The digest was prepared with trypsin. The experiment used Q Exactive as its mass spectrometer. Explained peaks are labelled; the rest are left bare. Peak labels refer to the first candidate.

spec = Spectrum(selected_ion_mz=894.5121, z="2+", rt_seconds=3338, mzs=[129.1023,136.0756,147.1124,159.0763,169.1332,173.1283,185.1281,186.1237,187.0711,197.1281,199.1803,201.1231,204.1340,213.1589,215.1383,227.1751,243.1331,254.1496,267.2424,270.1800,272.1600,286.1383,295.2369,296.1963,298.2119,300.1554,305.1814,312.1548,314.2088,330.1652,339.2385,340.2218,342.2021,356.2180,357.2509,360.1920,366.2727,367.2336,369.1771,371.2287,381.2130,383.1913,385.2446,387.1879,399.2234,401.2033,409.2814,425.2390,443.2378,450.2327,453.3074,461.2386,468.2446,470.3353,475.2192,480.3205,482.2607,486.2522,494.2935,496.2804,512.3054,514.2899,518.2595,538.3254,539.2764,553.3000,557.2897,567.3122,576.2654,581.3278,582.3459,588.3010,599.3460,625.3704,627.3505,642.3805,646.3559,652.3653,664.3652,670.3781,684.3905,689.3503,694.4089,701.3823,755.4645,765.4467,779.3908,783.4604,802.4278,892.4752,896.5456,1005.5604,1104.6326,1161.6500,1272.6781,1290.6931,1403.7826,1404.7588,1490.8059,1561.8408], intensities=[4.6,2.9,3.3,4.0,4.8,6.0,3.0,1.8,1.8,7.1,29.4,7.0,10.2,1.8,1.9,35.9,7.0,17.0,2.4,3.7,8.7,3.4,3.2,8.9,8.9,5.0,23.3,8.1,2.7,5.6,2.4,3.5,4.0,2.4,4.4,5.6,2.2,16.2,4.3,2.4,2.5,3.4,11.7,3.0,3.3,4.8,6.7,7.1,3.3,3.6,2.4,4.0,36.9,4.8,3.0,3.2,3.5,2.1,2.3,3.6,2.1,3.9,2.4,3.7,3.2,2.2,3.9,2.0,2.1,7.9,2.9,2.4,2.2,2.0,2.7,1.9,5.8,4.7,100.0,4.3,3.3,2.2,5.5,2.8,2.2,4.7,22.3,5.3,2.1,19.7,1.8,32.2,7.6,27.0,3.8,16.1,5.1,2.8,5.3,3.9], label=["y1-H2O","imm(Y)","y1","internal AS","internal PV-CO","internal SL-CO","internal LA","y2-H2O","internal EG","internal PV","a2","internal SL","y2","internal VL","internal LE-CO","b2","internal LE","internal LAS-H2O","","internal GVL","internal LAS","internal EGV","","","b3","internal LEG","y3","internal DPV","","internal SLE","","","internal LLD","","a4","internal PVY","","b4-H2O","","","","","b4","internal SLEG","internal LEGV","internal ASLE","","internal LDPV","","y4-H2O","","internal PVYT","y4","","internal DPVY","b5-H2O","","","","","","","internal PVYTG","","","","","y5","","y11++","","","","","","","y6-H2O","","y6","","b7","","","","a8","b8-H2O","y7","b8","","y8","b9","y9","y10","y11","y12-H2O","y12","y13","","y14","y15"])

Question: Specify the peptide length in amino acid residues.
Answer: The peptide is 17 residues long.

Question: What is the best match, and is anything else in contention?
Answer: LLASLEGVLLDPVYTGK, probability 0.99

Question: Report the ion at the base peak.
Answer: Identity of m/z 664.3652: y6 - the last 6 residues (PVYTGK), charge 1+.

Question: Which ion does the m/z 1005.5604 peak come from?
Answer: The ion at m/z 1005.5604 is y9, corresponding to the last 9 residues (LLDPVYTGK), charge 1+.